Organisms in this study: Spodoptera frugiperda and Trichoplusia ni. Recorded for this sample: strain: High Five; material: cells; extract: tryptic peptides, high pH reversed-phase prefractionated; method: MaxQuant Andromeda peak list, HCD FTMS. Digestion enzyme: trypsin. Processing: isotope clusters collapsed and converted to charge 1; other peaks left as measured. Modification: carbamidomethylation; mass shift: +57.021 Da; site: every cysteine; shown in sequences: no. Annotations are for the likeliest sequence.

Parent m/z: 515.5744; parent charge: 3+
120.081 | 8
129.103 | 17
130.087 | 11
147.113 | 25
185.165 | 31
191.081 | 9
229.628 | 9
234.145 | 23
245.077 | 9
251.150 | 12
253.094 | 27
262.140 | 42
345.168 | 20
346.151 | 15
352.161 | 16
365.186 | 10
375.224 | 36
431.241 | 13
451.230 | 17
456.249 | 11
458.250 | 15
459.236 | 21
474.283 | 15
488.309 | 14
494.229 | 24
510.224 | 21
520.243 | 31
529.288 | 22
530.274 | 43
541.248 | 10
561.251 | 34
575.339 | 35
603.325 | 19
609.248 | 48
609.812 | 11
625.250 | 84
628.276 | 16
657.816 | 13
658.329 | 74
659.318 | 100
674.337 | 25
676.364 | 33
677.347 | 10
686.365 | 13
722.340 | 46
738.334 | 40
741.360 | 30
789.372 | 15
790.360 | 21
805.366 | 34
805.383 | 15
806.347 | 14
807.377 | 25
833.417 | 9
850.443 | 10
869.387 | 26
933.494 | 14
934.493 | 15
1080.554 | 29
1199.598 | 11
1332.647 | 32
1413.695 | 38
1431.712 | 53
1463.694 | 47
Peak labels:
m/z 147.113: y1
m/z 234.145: y2
m/z 510.224: y4
m/z 625.250: y5
m/z 738.334: y6
m/z 807.377: b7
m/z 129.103: y1-H2O
m/z 130.087: y1-NH3
m/z 561.251: y5-CH4SO
m/z 674.337: y6-CH4SO
m/z 805.383: y7-CH4SO
m/z 345.168: b3-H2O
m/z 346.151: b3-NH3
m/z 458.250: b4-H2O
m/z 459.236: b4-NH3
m/z 229.628: b4-H2O 2+
m/z 529.288: b5-H2O
m/z 530.274: b5-NH3
m/z 658.329: b6-H2O
m/z 659.318: b6-NH3
m/z 789.372: b7-H2O
m/z 790.360: b7-NH3
m/z 451.230: int. HLAE
Interpretation: QPHLAEMLDEM[+15.9949]SK [0.80]; else QPHLAEM[+15.9949]LDEMSK [0.15]
Same sequence; the site is what is uncertain.
Measured neutral mass: 1543.701 Da